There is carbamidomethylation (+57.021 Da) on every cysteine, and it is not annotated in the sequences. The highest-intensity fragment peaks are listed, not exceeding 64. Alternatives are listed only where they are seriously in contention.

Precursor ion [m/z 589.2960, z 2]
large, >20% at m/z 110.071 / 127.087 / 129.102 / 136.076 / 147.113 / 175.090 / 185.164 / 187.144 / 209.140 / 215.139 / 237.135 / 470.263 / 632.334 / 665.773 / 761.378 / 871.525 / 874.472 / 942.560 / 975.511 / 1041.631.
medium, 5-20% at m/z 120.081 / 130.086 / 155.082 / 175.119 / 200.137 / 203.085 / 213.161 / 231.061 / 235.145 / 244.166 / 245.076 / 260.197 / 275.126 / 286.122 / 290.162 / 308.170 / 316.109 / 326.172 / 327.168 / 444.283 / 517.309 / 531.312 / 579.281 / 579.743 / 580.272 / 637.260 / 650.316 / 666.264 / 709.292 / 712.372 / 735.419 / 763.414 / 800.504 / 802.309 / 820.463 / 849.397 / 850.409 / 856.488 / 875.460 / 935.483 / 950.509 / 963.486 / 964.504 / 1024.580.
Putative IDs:
* AMTLEDIQTR, probability 0.99
Formula: C48H84N14O18S
Calculated mass: 1176.5809 Da
Mass error: -2.9 ppm
Explained intensity: 16%
Cleavages seen: 6 of 9
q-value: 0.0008
From protein: Tyrosine-protein phosphatase non-receptor type 13 (PTPN13, Q12923)
Position in protein: 2354-2363
Organism: Homo sapiens
Measured neutral mass: 1176.577 Da
Peaks accounted for: a2 175.090, y1 175.119, b2 203.085, b3-H2O 286.122, y4 517.309, y5 632.334, y6 761.378, y7 874.472, y8 975.511

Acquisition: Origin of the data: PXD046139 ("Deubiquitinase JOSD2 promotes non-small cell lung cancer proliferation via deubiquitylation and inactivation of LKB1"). Sample from Homo sapiens. Sample details: material: cell lysate affinity pull-down. The digest was prepared with trypsin. Measured on Q Exactive Plus (HCD).